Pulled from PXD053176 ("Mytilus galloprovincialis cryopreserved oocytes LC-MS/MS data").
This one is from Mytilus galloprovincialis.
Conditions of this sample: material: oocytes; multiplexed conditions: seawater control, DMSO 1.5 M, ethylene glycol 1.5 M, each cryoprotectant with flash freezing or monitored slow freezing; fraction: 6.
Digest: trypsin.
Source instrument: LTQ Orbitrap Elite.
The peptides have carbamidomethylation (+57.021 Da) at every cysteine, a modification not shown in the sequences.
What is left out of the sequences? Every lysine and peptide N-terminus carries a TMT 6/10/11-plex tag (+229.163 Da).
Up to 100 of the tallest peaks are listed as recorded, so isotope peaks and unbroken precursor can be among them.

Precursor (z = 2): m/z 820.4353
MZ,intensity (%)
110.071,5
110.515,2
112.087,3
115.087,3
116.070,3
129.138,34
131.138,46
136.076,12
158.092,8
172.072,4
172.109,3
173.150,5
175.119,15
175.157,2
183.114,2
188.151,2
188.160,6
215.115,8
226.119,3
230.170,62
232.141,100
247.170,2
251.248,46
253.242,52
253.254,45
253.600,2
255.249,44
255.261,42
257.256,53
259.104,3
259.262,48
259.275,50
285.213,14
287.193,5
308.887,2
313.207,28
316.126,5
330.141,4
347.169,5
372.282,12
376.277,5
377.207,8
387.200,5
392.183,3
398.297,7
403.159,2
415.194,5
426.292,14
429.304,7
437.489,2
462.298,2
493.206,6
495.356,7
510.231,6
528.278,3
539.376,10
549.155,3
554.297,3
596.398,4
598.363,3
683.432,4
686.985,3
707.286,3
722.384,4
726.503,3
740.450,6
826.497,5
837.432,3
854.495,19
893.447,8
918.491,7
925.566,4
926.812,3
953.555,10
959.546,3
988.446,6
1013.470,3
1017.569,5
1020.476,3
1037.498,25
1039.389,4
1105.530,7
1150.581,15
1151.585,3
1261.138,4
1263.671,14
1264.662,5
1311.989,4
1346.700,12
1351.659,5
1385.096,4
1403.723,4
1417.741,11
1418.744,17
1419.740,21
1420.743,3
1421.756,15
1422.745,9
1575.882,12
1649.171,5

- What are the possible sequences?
  * M[Oxidation]LIGSGNVIYDGR, 0.99

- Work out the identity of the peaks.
  - Imm-R-NH3, 112.09
- reporter ion, 129.14
- reporter ion, 131.14
- Imm-Y, 136.08
- y1-NH3, 158.09
- y1, 175.12
- y2-NH3, 215.12
- cleaved tag, 230.17
- y2, 232.14
- int(SGN), 259.10
- int(GSGN), 316.13
- y3-NH3, 330.14
- y3, 347.17
- b1, 377.21
- int(IYD), 392.18
- b2-CH4SO, 426.29
- a2, 462.30
- y4-NH3, 493.21
- y4, 510.23
- b3-CH4SO, 539.38
- b4-CH4SO, 596.40
- b5-CH4SO, 683.43
- y6, 722.38
- b6-CH4SO, 740.45
- b7-CH4SO, 854.50
- y8, 893.45
- b7, 918.49
- b8, 1017.57
- y10-NH3, 1020.48
- y10, 1037.50
- y11, 1150.58
- y11 isotope, 1151.59
- y12, 1263.67

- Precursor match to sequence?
  The theoretical value, m/z 820.4374, yields a relative error of -2.6 ppm.

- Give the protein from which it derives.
  VWFD domain-containing protein (MGAL_10B092382A, A0A8B6HNF8), residues 2055 to 2067; number of other genes with the same peptide: 2.